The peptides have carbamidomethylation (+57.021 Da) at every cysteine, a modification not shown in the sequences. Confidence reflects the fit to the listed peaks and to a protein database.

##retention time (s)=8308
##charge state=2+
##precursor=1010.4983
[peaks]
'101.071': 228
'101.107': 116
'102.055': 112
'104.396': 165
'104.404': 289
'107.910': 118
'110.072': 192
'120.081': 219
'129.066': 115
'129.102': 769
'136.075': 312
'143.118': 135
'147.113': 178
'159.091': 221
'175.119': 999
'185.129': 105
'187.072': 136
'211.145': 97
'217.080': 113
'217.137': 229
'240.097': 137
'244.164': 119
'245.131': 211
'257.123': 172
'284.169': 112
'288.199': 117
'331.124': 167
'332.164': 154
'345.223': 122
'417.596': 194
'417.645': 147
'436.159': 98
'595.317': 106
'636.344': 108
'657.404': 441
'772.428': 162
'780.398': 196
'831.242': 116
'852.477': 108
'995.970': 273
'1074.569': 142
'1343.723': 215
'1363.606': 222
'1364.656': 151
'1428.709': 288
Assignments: 175.119 [y1 +R], 288.199 [y2 +I], 345.223 [y3 +G], 657.404 [y7], 772.428 [y8 +D], 780.398 [y14^2], 245.131 [b2 +ML], 332.164 [b3 +S], 1074.569 [y10-NH3], 1428.709 [y13-NH3], 217.137 [a2], 331.124 [internal SEN], 101.071 [imm. Q], 102.055 [imm. E], 136.075 [imm. Y]
Ranking:
* MLSENPEQYRDAAVAGIR - 0.90
Chemical formula: C85H138N26O29S; Explained intensity: 43%; Bonds covered: 8 of 17; Protein match: Hydantoinase B/oxoprolinase (L490_2794, A0ABR4RJK1); Residues: 30-47; Taxon: Bordetella bronchiseptica; Measured neutral mass: 2018.982 Da; Residues the ladder does not order: M1-L2, N5-R10, A12-A15

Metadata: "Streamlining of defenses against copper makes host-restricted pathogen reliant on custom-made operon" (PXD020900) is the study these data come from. Source organism: Bordetella bronchiseptica. French press lysis; ultracentrifugation into soluble and insoluble fractions; short SDS-PAGE stacking, one gel slice per sample, in-gel trypsin digestion; nanoLC C18 500 mm, 170 min gradient; Q Exactive HCD top-15 DDA. The sample: material: cells; medium: Stainer-Scholte medium. The protease here was trypsin. Run on Q Exactive.